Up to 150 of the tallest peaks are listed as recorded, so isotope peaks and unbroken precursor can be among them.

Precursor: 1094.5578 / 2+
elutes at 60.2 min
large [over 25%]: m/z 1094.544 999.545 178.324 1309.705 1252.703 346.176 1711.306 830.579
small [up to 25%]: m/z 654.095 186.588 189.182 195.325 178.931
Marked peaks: b3-18 at 346.176, y11 at 999.545, y14 at 1252.703, y15 at 1309.705
Interpretation: VTYVGEETGPGVGPSGAEAVLAK - 60% or anything else - 40%

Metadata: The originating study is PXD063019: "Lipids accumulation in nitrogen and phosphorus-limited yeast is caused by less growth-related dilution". Organisms in this study: Yarrowia lipolytica and Rhodotorula toruloides. Recorded for this sample: strain: IFO0880; material: cells; method: label-free data-dependent acquisition, Orbitrap Fusion Lumos. For digestion, trypsin was used. Dissociation method: HCD.